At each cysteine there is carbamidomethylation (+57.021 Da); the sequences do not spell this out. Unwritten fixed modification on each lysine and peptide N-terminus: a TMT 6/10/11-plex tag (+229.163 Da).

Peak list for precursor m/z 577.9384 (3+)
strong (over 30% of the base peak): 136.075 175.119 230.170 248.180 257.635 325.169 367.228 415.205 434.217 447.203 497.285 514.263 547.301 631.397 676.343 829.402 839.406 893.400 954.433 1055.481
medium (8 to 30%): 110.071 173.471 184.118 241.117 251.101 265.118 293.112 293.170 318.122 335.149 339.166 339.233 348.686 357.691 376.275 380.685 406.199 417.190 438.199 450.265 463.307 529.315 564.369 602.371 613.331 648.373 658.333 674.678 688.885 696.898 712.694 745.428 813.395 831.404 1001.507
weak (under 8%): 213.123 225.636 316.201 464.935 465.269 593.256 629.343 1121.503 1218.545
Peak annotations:
y1	175.119
y2	335.149
y3	434.217
y4	547.301
y5	676.343
y6	839.406
y7	954.433
y8	1055.481
y9	1218.545
b1	367.228
b1(2+)	184.118
b2	514.263
b2(2+)	257.635
b3(2+)	339.166
b5	893.400
b5(2+)	447.203
b7(2+)	593.256
y2-NH3	318.122
y3-NH3	417.190
y5-H2O	658.333
b2-CH4SO	450.265
b3-CH4SO	613.331
b4-H2O(2+)	380.685
b5-CH4SO	829.402
b5-H2O(2+)	438.199
b7-CH4SO	1121.503
a1	339.233
int(YT)	265.118
int(YE)	293.112
int(YEI)	406.199
imm. H	110.071
imm. Y	136.075
cleaved tag	230.170
Likeliest peptide: HM(ox)YTDYEIVCR (0.99)
Modifications: oxidation on M2
Calculated mass: 1730.7959 Da
Error: -1.5 ppm
Bond coverage: 10 of 10
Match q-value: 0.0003
Protein: Sorting nexin-3 (CTHT_0011560, G0S0X3)
Position in protein: 91-101
Organism: Chaetomium thermophilum
Precursor neutral mass: 1730.793 Da
Residues whose order the peaks leave open: none

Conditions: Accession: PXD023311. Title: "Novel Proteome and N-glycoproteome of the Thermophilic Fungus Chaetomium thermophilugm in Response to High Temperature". The sample was prepared from Thermochaetoides thermophila. Recorded for this sample: strain: CGMCC 3.17990; material: mycelium; medium: CCM medium; time: 3 days growth; temperature: 30, 50 and 55 °C mixed in one TMT set; fraction: 12. Enzyme used for proteolysis: trypsin. Spectra were recorded on Q Exactive Plus using HCD fragmentation.